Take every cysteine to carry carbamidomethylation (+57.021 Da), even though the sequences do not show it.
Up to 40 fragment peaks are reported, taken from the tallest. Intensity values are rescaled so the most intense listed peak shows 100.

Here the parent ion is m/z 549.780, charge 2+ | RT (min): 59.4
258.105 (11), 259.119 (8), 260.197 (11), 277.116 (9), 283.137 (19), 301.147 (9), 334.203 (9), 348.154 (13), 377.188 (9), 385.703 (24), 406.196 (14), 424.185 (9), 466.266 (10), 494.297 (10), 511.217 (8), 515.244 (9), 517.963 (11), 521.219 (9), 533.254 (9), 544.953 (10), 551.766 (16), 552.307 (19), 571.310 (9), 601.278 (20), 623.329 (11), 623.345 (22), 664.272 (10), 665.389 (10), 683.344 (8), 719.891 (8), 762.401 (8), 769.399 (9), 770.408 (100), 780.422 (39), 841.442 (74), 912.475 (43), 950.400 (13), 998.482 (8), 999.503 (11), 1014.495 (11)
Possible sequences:
#1 ADAAFEFISK - 99%
Calculated monoisotopic mass: 1097.5393 Da
Bonds covered: 5 of 9
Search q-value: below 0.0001
Protein's organism: Flavobacterium johnsoniae
Order not shown by the fragments: A1-D2, F7-K10
Fragment assignments: 258.11 b(3)+, 277.12 FE internal, 348.15 AFE internal, 377.19 y(6)-NH3++, 385.70 y(6)++, 424.19 FEF internal, 494.30 y(4)+, 623.35 y(5)+, 770.41 y(6)+, 841.44 y(7)+, 912.48 y(8)+

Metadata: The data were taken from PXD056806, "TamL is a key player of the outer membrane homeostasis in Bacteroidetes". The sample comes from Flavobacterium johnsoniae. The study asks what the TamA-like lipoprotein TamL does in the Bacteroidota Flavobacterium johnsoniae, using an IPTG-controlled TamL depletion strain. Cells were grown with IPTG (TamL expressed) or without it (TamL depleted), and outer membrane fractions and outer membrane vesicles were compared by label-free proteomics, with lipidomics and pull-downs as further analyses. Experimental condition: medium: CYE medium. Protease used: trypsin. Data were collected on timsTOF Pro.